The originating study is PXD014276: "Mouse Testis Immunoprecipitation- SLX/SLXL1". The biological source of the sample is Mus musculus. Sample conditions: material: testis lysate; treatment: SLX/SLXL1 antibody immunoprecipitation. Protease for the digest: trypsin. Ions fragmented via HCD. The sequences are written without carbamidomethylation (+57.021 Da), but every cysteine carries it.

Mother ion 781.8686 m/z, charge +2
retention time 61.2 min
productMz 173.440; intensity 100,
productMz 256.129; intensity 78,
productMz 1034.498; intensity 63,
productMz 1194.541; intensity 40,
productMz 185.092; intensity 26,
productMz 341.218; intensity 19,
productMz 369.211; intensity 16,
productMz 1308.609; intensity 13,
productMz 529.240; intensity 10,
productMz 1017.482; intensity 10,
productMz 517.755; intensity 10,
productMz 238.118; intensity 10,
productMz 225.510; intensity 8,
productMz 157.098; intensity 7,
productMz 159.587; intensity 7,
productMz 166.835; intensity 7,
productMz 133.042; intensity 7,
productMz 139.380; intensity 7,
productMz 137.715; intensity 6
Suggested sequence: SPAICPACNSTLSGK
Certainty: probable
Mods: only the fixed ones
Elemental formula: C63H107N19O23S2
Monoisotopic mass: 1561.7229 Da
Matched intensity: 66%
Bond coverage: 4 of 14
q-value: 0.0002
From protein: E3 ubiquitin-protein ligase CCNB1IP1 (Ccnb1ip1, D3Z3K2)
Position in protein: 44-58
Organism: Mus musculus
Order taken from the database: S1-P2, P6-K15
Explained peaks: C(cam) immonium (133.042); a2 (157.098); b2 (185.092); b3-H2O (238.118); b3 (256.129); a4 (341.218); b4 (369.211); y10++ (517.755); b5 (529.240); y10-NH3 (1017.482); y10 (1034.498); y11 (1194.541)